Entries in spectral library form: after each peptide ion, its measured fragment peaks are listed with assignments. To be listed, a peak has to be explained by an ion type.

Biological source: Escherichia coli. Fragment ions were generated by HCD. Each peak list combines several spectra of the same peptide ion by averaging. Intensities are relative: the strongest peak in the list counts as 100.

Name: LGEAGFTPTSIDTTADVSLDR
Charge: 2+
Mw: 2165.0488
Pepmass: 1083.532
120.081	13 imm. F
171.113	10 b2
175.119	19 y1
201.087	6 internal-EA
249.123	4 internal-FT
276.134	7 internal-AGF
288.134	3 internal-GFT-H2O
300.155	13 b3
306.144	6 internal-GFT
315.130	5 internal-GEAG
371.192	6 b4
377.182	6 internal-AGFT
428.214	5 b5
473.239	7 y4-NH3
490.263	19 y4
557.274	6 b6-H2O
589.331	29 y5
648.336	7 a7
658.320	16 b7-H2O
676.331	8 b7
745.869	10 y14²⁺
775.394	8 y7
796.395	5 y15²⁺
876.441	8 y8
977.488	23 y9
1205.604	13 y11
1292.631	14 y12
1393.685	7 y13
1472.723	8 y14-H2O
1490.736	100 y14
1591.784	23 y15
1738.858	4 y16
1795.859	5 y17
Chance of being right: 99%

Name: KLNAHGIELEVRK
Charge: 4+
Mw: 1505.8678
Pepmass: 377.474
110.072	100 imm. H
129.103	43 y1-H2O
130.087	17 y1-NH3
143.119	44 internal-GI-CO
147.114	18 y1
171.114	18 internal-GI
201.646	38 y3²⁺
209.105	11 internal-AH
228.136	10 internal-LN
257.163	17 y4-H2O²⁺
274.155	19 b5-NH3²⁺
282.668	9 b5²⁺
302.666	29 b6-NH3²⁺
303.216	23 y2
311.179	13 b6²⁺
322.710	17 y5²⁺
339.205	12 b3-NH3
359.208	20 b7-NH3²⁺
360.879	8 y9³⁺
367.721	13 b7²⁺
373.220	57 prec-NH3⁴⁺
373.471	37 prec-NH3⁴⁺ isotope
385.218	9 internal-EVR
387.231	9 y6²⁺
402.285	79 y3
410.241	17 b4-NH3
422.573	9 y11³⁺
423.730	55 b8-NH3²⁺
432.243	29 b8²⁺
460.268	16 y12³⁺
472.285	18 y8²⁺
480.273	8 b9-NH3²⁺
513.318	24 y4-H2O
531.329	67 y4
540.814	23 y9²⁺
576.334	13 y10²⁺
604.322	14 b6-NH3
621.348	10 b6
633.356	23 y11²⁺
644.412	31 y5
755.444	10 y6-H2O
773.456	28 y6
846.450	9 b8-NH3
943.564	13 y8
Chance of being right: 99%

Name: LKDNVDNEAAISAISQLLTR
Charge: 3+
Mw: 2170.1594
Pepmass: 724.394
175.120	40 y1
276.169	27 y2
389.256	29 y3
471.268	32 b4
485.312	27 y4-NH3
502.338	19 y4
630.396	23 y5
717.431	100 y6
830.518	63 y7
901.552	41 y8
928.453	16 b8
988.586	90 y9
999.476	17 b9
1070.515	46 b10
Chance of being right: 99%